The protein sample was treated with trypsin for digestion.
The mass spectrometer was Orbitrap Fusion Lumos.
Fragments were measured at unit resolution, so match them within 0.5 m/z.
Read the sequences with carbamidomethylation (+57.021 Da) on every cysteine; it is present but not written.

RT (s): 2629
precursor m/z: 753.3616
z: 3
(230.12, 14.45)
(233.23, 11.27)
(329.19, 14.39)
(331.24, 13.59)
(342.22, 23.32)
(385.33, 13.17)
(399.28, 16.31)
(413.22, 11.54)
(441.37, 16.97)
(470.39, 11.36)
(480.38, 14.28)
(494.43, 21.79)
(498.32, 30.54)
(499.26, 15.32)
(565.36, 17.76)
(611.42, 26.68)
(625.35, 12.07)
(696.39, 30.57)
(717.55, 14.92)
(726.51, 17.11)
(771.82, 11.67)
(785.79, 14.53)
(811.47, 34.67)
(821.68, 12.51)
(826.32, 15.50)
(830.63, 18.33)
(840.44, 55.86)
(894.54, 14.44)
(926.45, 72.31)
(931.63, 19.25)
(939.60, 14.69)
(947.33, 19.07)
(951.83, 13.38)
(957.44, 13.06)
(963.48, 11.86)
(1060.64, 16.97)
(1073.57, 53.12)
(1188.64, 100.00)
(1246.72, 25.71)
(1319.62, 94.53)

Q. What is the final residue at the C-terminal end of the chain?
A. It is lysine (K).

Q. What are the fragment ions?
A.
y3 331.24
y4 494.43
y5 565.36
y6 696.39
y7 811.47
y8 926.45
y9 1073.57
y10 1188.64
y11 1319.62
b3 342.22
b4 441.37
b5 498.32
b6 611.42
b8 840.44
b9 939.60
b5-H2O 480.38
a5 or b9++ 470.39

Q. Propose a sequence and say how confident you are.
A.
- IDLVGINDVMDFDDMAYLAK [99%]